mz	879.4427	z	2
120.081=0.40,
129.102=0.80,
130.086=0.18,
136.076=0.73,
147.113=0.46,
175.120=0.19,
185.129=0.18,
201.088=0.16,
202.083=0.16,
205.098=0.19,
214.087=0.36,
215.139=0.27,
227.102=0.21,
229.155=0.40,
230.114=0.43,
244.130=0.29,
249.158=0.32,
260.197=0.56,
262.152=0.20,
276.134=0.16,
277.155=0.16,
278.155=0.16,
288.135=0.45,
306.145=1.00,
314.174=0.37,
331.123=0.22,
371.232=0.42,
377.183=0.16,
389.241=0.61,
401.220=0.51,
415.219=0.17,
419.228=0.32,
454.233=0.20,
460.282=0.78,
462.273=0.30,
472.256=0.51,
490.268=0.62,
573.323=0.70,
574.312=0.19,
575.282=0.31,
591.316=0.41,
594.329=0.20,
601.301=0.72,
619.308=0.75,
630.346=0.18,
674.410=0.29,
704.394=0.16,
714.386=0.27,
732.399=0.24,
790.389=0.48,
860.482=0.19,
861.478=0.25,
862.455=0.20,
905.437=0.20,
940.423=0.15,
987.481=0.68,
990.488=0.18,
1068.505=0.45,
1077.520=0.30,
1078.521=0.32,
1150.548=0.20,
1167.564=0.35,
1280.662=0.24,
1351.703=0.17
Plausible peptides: unassigned

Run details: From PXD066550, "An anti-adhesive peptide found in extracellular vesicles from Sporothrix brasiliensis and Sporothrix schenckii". Source species: Sporothrix sp. EVs lyophilized, bead-lysed in 8 M urea, reduced (DTT), alkylated (iodoacetamide), trypsin-digested, stage-tip desalted; nanoLC C18 90-min gradient on Orbitrap Exploris 480, DDA with HCD. Digestion enzyme: trypsin. Instrument used: Orbitrap Exploris 480. Fragmentation used: HCD.